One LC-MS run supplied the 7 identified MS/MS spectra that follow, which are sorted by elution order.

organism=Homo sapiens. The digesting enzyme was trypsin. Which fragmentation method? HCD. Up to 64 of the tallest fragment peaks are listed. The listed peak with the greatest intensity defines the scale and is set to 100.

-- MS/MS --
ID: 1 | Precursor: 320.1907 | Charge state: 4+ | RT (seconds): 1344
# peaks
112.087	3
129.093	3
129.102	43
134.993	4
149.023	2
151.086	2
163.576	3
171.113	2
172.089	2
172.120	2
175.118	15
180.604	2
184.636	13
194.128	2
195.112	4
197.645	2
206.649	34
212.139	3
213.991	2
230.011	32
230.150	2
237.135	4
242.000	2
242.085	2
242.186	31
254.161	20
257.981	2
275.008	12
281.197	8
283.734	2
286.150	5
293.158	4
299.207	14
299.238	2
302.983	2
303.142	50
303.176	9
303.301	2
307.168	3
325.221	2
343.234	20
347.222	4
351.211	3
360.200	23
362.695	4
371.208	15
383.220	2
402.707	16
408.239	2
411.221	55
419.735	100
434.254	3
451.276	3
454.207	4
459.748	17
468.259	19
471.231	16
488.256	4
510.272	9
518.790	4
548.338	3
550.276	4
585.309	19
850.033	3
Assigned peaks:
mz,ion
175.118,y1 +R
303.176,y2 +Q
360.200,y3 +G
180.604,y3^2
488.256,y4 +Q
585.309,y5 +P
293.158,y5^2
371.208,y6^2 +R
419.735,y7^2 +P
468.259,y8^2 +P
518.790,y9^2 +T
242.186,b2 +LK
343.234,b3 +T
172.120,b3^2
347.222,b6^2 +PPR
286.150,y2-17
172.089,y3-17^2
471.231,y4-17
362.695,y6-17^2
411.221,y7-17^2
459.748,y8-17^2
510.272,y9-17^2
325.221,b3-18
195.112,PP internal
212.139,KT-18 internal
230.150,KT internal
254.161,PR internal
351.211,PPR internal
112.087,R-17 immonium
Top hit: LKTPPRPQGQR
Est. probability: 0.99
Intensity explained: 59%
Bonds covered: 9 of 10
Measured neutral mass: 1276.734 Da
Stretches of unproven order: L1-K2

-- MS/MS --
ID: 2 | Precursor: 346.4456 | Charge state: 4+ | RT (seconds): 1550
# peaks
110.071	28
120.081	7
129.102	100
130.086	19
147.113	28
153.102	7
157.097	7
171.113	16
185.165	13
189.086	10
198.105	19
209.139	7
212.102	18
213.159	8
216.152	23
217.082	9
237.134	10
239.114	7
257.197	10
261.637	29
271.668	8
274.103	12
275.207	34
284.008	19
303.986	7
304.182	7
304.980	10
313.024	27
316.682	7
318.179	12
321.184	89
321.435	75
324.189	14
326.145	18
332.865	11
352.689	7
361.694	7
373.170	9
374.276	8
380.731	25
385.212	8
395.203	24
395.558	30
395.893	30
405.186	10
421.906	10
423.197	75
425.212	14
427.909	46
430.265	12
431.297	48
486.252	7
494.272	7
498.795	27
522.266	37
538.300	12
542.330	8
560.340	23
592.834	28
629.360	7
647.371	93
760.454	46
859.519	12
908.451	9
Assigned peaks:
mz,ion
147.113,y1 +K
275.207,y2 +K
374.276,y3 +V
431.297,y4 +G
216.152,y4^2
560.340,y5 +E
647.371,y6 +S
324.189,y6^2
760.454,y7 +L
380.731,y7^2
859.519,y8 +V
430.265,y8^2
498.795,y9^2 +H
332.865,y9^3
592.834,y11^2 +ST
395.558,y11^3
427.909,y12^3 +P
321.184,y12^4
129.102,y1-18
130.086,y1-17
257.197,y2-18
542.330,y5-18
271.668,y5-18^2
629.360,y6-18
171.113,a2
157.097,GV internal
185.165,VL-28 internal
189.086,ST internal
209.139,HV-28 internal
213.159,VL internal
217.082,SE internal
237.134,HV internal
239.114,TH internal
274.103,SEG internal
326.145,STH internal
373.170,SEGV internal
423.197,PSTH internal
425.212,STHV internal
522.266,PSTHV internal
110.071,H immonium
321.435,y12^4 M+1
395.893,y11^3 M+1
Top hit: TPSTHVLSEGVKK
Est. probability: 0.99
Intensity explained: 81%
Bonds covered: 11 of 12
Measured neutral mass: 1381.753 Da
Stretches of unproven order: S3-T4

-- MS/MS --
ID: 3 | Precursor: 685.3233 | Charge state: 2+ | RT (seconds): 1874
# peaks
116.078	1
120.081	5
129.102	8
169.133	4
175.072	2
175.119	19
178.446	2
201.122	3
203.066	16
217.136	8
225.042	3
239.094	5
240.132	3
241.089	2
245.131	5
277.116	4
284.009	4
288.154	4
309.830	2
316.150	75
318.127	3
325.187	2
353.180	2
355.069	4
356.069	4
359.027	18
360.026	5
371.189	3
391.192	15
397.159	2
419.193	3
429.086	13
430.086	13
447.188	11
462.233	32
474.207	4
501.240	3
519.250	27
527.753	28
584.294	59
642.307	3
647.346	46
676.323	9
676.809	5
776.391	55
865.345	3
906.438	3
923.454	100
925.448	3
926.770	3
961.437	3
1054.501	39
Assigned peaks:
mz,ion
175.119,y1 +R
391.192,y3 +SE
519.250,y4 +Q
647.346,y5 +K
776.391,y6 +E
923.454,y7 +F
462.233,y7^2
1054.501,y8 +M
527.753,y8^2
584.294,y9^2 +L
203.066,b2 +SD
316.150,b3 +L
447.188,b4 +M
501.240,y4-18
906.438,y7-17
961.437,b8-18
175.072,a2
288.154,a3
419.193,a4
676.323,precursor-18^2
676.809,precursor-17^2
217.136,LM-28 internal
245.131,LM internal
277.116,FE internal
120.081,F immonium
Top hit: SDLMFEKQSER
Est. probability: 0.99
Intensity explained: 82%
Bonds covered: 8 of 10
Measured neutral mass: 1368.632 Da
Stretches of unproven order: S1-D2, S9-E10

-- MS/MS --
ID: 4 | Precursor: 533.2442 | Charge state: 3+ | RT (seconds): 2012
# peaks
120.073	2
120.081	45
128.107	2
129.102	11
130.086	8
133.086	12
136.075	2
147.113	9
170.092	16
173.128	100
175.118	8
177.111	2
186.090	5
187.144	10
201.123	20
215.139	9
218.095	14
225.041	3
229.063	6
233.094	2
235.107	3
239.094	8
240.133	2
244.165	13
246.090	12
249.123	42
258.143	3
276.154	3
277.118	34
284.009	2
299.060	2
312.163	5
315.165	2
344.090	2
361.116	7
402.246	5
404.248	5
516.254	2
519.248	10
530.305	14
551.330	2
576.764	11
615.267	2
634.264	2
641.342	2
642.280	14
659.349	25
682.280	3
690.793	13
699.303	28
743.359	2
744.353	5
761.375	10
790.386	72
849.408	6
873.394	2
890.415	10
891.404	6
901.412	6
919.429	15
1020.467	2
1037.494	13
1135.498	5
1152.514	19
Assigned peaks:
mz,ion
147.113,y1 +K
276.154,y2 +E
404.248,y3 +K
761.375,y6 +NQD
890.415,y7 +E
1037.494,y8 +F
519.248,y8^2
1152.514,y9 +D
576.764,y9^2
642.280,y10^2 +M
699.303,y11^2 +N
201.123,b2 +SL
315.165,b3 +N
129.102,y1-18
130.086,y1-17
258.143,y2-18
743.359,y6-18
744.353,y6-17
873.394,y7-17
1020.467,y8-17
1135.498,y9-17
690.793,y11-17^2
173.128,a2
218.095,NM-28 internal
246.090,NM internal
249.123,FE-28 internal
277.118,FE internal
361.116,NMD internal
120.081,F immonium
Top hit: SLNMDFENQDKEK
Est. probability: 0.99
Intensity explained: 62%
Bonds covered: 9 of 12
Measured neutral mass: 1596.711 Da
Stretches of unproven order: S1-L2, N8-D10

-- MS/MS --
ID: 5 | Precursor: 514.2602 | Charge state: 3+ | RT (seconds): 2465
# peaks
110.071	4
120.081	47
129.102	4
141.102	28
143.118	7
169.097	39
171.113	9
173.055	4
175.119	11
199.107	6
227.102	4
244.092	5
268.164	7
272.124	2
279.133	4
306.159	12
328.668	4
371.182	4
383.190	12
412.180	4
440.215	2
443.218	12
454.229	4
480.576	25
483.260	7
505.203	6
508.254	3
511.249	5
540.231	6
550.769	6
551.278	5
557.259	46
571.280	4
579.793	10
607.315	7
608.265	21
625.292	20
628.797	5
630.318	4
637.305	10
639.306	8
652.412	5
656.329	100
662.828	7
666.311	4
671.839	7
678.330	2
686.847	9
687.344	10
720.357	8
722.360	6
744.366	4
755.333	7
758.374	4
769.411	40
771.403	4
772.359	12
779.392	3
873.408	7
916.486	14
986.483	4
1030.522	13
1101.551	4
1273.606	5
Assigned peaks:
mz,ion
175.119,y1 +R
306.159,y2 +M
443.218,y3 +H
557.259,y4 +N
279.133,y4^2
656.329,y5 +V
328.668,y5^2
769.411,y6 +I
916.486,y7 +F
1030.522,y8 +N
1101.551,y9 +A
551.278,y9^2
579.793,y10^2 +G
1273.606,y11 +D
637.305,y11^2
686.847,y12^2 +V
722.360,y13^2 +A
169.097,b2 +PA
268.164,b3 +V
383.190,b4 +D
440.215,b5 +G
511.249,b6 +A
625.292,b7 +N
772.359,b8 +F
540.231,y4-17
639.306,y5-17
571.280,y10-17^2
628.797,y11-17^2
678.330,y12-17^2
608.265,b7-17
755.333,b8-17
141.102,a2
744.366,a8
508.254,precursor-18^3
143.118,AV-28 internal
171.113,AV internal
173.055,DG internal
244.092,DGA internal
272.124,VDG internal
110.071,H immonium
120.081,F immonium
687.344,y12^2 M+1
Top hit: PAVDGANFIVNHMR
Est. probability: 0.99
Intensity explained: 81%
Bonds covered: 13 of 13
Measured neutral mass: 1539.759 Da
Stretches of unproven order: none

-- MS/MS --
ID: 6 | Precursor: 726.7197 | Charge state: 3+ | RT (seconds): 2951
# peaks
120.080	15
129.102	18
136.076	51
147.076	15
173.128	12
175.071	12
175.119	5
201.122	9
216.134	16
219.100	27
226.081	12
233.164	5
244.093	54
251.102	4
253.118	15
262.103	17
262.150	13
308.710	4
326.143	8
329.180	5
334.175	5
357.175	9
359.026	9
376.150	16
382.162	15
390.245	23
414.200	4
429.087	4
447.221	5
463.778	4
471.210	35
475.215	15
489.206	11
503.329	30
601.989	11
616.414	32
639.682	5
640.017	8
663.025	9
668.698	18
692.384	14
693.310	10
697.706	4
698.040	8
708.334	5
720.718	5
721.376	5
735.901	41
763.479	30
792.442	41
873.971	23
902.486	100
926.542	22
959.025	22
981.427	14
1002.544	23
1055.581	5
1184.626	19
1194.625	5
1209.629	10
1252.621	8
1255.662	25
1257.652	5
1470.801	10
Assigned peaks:
mz,ion
175.119,y1 +R
262.150,y2 +S
390.245,y3 +K
503.329,y4 +L
616.414,y5 +L
308.710,y5^2
763.479,y6 +F
926.542,y7 +Y
463.778,y7^2
1055.581,y8 +E
1184.626,y9 +E
1255.662,y10 +A
692.384,y11^2 +K
1470.801,y12 +S
735.901,y12^2
792.442,y13^2 +I
873.971,y14^2 +Y
902.486,y15^2 +G
959.025,y16^2 +L
639.682,y16^3
1002.544,y17^2 +S
668.698,y17^3
697.706,y18^3 +S
175.071,b2 +SS
262.103,b3 +S
708.334,b13^2
244.093,b3-18
357.175,b4-18
414.200,b5-18
147.076,a2
720.718,precursor-18^3
173.128,SL-28 internal
201.122,SL internal
216.134,SK internal
329.180,KAE internal
334.175,LGY internal
120.080,F immonium
136.076,Y immonium
640.017,y16^3 M+1
698.040,y18^3 M+1
Top hit: SSSLGYISKAEEYFLLKSR
Est. probability: 0.99
Intensity explained: 73%
Bonds covered: 18 of 18
Measured neutral mass: 2177.137 Da
Stretches of unproven order: none

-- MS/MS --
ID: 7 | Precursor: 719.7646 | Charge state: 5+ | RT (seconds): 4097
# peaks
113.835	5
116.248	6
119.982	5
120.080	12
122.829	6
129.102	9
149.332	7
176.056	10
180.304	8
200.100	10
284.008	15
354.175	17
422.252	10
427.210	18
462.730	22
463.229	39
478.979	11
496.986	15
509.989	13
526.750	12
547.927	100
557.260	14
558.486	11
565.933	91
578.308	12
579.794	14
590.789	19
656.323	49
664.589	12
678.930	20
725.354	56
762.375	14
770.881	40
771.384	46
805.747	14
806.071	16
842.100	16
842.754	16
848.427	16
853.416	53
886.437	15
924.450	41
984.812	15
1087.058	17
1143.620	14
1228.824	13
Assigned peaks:
mz,ion
557.260,y4
656.323,y5 +V
579.794,y10^2
770.881,y14^2
422.252,b4
725.354,b7 +SSE
853.416,b8 +Q
427.210,b8^2
924.450,b9 +A
462.730,b9^2
526.750,b10^2 +Q
590.789,b11^2 +Q
762.375,y14-17^2
578.308,b6-18
354.175,b7-18^2
120.080,F immonium
463.229,b9^2 M+1
771.384,y14^2 M+1
Top hit: RPPASSEQAQQELFNELKPAVDGANFIVNHMR via the M+1 peak
Est. probability: 0.85
Intensity explained: 49%
Bonds covered: 10 of 31
Measured neutral mass: 3593.787 Da (M+1 peak)
Stretches of unproven order: R1-A4, S5-E7, E12-K18, P19-D22, G23-I27, N29-R32